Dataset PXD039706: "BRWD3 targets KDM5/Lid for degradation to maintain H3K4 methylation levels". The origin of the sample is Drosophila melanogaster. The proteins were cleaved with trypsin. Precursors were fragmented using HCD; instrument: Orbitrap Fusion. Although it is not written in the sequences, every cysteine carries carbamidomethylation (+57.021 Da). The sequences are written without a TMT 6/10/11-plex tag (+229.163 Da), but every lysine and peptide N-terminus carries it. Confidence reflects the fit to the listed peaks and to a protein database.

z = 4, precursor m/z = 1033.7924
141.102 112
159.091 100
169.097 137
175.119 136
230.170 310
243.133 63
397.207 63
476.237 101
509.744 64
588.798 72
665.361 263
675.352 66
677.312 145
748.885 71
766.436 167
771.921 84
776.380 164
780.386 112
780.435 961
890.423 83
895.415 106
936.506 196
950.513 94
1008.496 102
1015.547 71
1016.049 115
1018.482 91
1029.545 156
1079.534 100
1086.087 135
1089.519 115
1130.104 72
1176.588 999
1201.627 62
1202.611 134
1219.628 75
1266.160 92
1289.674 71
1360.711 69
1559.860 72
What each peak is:
ion	m/z
y1	175.12
y5	665.36
y6	780.39
y7	895.42
y8	1008.50
y9	1079.53
y10	1176.59
y10^2+	588.80
y11	1289.67
y12	1360.71
b2	476.24
b4	677.31
b5	776.38
b6	890.42
b7	1018.48
b8	1089.52
b9	1202.61
b10	1559.86
b10^2+	780.44
b13^2+	936.51
b14^2+	1029.55
b15^2+	1086.09
b18^2+	1201.63
b10-NH3^2+	771.92
internal PA-CO	141.10
internal PA	169.10
internal LE	243.13
internal PALD	397.21
immonium W	159.09
cleaved tag	230.17
Best candidate: MDNSVNQALKPSQWLSGSQLEAIPALDDFTIER
Est. probability: 99%
PTMs: only the fixed ones
Calculated mass: 4131.1352 Da
Error: +1.3 ppm
Share of listed intensity explained: 86%
Cleavages seen: 21 of 32
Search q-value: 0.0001
Source protein: Vitellogenin-1 (Yp1, P02843)
Neutral mass: 4131.140 Da
Order taken from the database: M1-D2, N3-S4, P11-Q13, S16-S18, Q19-E21, F29-E32